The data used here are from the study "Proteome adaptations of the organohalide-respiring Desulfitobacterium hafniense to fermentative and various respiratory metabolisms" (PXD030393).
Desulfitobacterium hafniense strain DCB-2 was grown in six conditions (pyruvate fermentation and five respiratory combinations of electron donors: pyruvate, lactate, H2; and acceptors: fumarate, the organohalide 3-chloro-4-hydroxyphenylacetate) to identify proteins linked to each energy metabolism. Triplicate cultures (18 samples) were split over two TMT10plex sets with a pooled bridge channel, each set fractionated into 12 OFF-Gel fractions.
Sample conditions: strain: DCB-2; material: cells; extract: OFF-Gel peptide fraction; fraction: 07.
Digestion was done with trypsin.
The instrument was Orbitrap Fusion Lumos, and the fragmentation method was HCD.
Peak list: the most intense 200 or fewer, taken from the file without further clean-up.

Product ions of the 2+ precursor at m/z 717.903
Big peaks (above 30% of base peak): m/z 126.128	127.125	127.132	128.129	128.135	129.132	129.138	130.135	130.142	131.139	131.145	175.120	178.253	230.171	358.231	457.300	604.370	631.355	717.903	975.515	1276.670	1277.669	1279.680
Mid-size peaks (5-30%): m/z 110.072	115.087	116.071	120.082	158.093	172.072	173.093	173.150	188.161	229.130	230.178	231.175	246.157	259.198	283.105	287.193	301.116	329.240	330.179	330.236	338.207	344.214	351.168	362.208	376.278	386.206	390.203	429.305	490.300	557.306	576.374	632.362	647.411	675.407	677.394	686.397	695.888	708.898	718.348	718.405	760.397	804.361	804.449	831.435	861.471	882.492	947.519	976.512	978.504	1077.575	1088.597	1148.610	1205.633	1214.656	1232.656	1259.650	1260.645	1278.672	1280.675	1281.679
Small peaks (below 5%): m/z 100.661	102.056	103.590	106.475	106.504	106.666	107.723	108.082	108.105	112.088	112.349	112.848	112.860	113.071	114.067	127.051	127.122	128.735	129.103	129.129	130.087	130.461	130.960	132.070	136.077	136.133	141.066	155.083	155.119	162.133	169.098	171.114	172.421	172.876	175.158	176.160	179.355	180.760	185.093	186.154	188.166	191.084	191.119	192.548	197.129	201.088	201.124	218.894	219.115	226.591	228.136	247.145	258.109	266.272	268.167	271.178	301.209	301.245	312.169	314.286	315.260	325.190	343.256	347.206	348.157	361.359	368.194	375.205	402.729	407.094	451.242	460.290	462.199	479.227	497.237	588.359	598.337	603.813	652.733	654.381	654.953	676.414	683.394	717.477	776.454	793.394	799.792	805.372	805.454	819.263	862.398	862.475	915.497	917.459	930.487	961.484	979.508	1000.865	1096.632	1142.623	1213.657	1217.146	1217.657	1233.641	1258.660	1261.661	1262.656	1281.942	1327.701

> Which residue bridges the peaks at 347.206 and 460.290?
A difference of 113.084 is observed; it matches leucine or isoleucine (L/I), residue mass 113.084.

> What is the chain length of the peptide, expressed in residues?
It contains 12 residues.

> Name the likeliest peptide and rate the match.
  [+229.1629]-GAVFAEGNLTAR (prob. 0.99)

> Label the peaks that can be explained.
immonium E 102.056, immonium R-NH3 112.088, immonium F 120.082, tag reporter 126.128, tag reporter 127.122, tag reporter 127.125, tag reporter 127.132, tag reporter 128.129, tag reporter 128.135, tag reporter 129.129, tag reporter 129.132, tag reporter 129.138, tag reporter 130.135, tag reporter 130.142, tag reporter 131.139, tag reporter 131.145, internal-TA-H2O 155.083, y1-NH3 158.093, internal-AV 171.114, internal-GN 172.072, internal-TA 173.093, y1 175.120, internal-FA-CO 191.119, internal-AE 201.088, internal-FA 219.115, internal-NL 228.136, y2-NH3 229.130, intact tag 230.171, intact tag isotope 231.175, y2 246.157, internal-VF 247.145, internal-AEG 258.109, a1 259.198, internal-EGN-H2O 283.105, b1 287.193, internal-EGN 301.116, y3-NH3 330.179, a2 330.236, y3 347.206, internal-FAE 348.157, b2 358.231, internal-GNLT 386.206, a3 429.305, b3 457.300, y4 460.290, y5-NH3 557.306, a4 576.374, b4 604.370, y6 631.355, y6 isotope 632.362, a5 647.411, b5 675.407, b5 isotope 676.414, precursor-H2O++ 708.898, precursor++ 717.903, precursor++ isotope 718.405, y7 760.397, a6 776.454, b6 804.449, b6 isotope 805.454, y8 831.435, b7 861.471, b7 isotope 862.475, a8 947.519, y9-NH3 961.484, b8 975.515, b8 isotope 976.512, y9 978.504, y9 isotope 979.508, y10 1077.575, b9 1088.597, y11 1148.610